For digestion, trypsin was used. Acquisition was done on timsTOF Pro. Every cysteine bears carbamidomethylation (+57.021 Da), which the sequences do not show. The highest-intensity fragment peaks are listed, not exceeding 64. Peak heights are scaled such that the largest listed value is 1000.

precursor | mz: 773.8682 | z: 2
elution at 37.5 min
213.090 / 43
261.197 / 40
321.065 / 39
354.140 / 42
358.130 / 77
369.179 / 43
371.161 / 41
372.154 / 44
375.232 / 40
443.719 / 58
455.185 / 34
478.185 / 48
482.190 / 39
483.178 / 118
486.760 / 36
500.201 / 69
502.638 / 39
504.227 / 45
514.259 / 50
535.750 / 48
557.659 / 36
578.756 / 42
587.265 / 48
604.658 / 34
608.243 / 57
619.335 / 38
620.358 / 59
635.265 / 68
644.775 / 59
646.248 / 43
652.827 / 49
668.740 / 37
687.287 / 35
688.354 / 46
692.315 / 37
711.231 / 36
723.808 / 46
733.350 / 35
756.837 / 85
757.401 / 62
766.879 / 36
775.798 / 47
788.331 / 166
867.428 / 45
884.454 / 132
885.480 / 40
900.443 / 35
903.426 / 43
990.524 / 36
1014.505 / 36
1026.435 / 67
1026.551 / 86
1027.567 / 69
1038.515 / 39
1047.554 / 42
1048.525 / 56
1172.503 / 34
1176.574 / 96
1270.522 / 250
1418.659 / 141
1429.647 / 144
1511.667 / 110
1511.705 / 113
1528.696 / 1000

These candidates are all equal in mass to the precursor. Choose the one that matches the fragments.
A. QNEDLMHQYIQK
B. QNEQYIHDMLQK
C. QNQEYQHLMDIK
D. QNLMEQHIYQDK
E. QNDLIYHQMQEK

QNQEYQHLMDIK, listed as C.

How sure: almost certain
What each peak is: 619.335 y5, 884.454 y7, 1176.574 y9, 652.827 y10^2, 1418.659 y11, 371.161 b3, 500.201 b4, 1172.503 b9, 867.428 y7-17, 354.140 b3-17, 482.190 b4-18, 483.178 b4-17, 646.248 b5-17, 1270.522 b10-17, 635.265 b10-18^2, 692.315 b11-17^2